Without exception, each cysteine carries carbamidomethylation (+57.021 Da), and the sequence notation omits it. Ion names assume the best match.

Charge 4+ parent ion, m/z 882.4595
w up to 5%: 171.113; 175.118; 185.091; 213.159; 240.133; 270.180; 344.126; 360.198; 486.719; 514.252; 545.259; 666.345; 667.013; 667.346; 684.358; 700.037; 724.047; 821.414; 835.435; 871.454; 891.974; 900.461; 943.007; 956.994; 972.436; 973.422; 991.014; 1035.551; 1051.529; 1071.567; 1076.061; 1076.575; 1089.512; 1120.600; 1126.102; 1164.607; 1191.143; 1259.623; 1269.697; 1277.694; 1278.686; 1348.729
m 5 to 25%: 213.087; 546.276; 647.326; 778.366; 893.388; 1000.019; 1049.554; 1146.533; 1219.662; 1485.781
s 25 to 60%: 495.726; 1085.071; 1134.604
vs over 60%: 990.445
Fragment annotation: 175.12 = y_1 +R; 360.20 = y_3 +GQ; 546.28 = y_4 +W; 647.33 = y_5 +T; 778.37 = y_6 +M; 893.39 = y_7 +D; 990.45 = y_8 +P; 495.73 = y_8++; 1089.51 = y_9 +V; 545.26 = y_9++; 1146.53 = y_10 +G; 1259.62 = y_11 +I; 1051.53 = b_9; 1164.61 = b_10 +L; 1277.69 = b_11 +L; 1348.73 = b_12 +A; 1485.78 = b_13 +H; 835.44 = b_15++ +PS; 891.97 = b_16++ +I; 1000.02 = b_18++ +TD; 667.01 = b_18+++; 1049.55 = b_19++ +V; 700.04 = b_19+++; 1085.07 = b_20++ +A; 1134.60 = b_21++ +V; 1191.14 = b_22++ +I; 1219.66 = b_23++ +G; 972.44 = y_8-H2O; 973.42 = y_8-NH3; 486.72 = y_8-H2O++; 240.13 = b_3-H2O; 991.01 = b_18-H2O++; 1076.06 = b_20-H2O++; 171.11 = int VA; 185.09 = int PS; 213.09 = int PD; 213.16 = int VI; 270.18 = int VAV; 344.13 = int PDM; 514.25 = int PSITD
Peptide: VSALEVEWHLLAHPSITDVAVIGVPDMTWGQR (almost certain)
Molecular formula: C160H248N42O46S
Bonds covered: 20 of 31
From protein: Malonate--CoA ligase ACSF3, mitochondrial (ACSF3, Q4G176)
Position in protein: 484-515
Precursor neutral mass: 3525.809 Da

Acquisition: This sample is of Homo sapiens origin. Proteins were digested with trypsin. Dissociation method: HCD.